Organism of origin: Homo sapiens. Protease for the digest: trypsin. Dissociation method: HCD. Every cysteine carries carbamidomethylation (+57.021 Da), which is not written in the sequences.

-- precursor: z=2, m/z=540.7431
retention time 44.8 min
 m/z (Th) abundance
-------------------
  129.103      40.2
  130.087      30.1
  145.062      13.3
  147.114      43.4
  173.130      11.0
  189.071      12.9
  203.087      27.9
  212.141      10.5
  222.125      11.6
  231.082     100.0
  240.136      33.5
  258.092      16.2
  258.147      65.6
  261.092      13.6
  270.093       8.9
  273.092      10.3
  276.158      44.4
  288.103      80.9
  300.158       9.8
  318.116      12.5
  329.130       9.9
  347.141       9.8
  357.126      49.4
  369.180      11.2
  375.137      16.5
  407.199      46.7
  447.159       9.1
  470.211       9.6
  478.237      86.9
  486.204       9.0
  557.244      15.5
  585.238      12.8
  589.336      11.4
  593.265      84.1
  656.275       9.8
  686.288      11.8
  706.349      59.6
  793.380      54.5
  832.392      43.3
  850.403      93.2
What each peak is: 147.114 = y_1 +K; 276.158 = y_2 +E; 407.199 = y_3 +M; 478.237 = y_4 +A; 593.265 = y_5 +D; 706.349 = y_6 +L; 793.380 = y_7 +S; 850.403 = y_8 +G; 231.082 = b_2 +[+42.0106]-GM; 288.103 = b_3 +G; 375.137 = b_4 +S; 129.103 = y_1-H2O; 130.087 = y_1-NH3; 258.147 = y_2-H2O; 832.392 = y_8-H2O; 270.093 = b_3-H2O; 357.126 = b_4-H2O; 470.211 = b_5-H2O; 585.238 = b_6-H2O; 656.275 = b_7-H2O; 203.087 = a_2; 347.141 = a_4; 145.062 = GS internal; 189.071 = MG internal; 261.092 = ME internal; 300.158 = LDA internal; 318.116 = DAM internal; 447.159 = DAME internal
Proposed peptide: [+42.0106]-GMGSLDAMEK
Chance of being right: 0.99
Modified residues: acetylation on the N-terminus
Elemental formula: C43H73N11O17S2
Monoisotopic mass: 1079.4627 Da
Precursor error: +8.2 ppm
Matched intensity: 87%
Cleavages seen: 8 of 9
Protein: Inosine-5'-monophosphate dehydrogenase 1 (IMPDH1, P20839)
Organism: Homo sapiens
Observed mass: 1079.472 Da
Order not fixed by the main ion series: G1-M2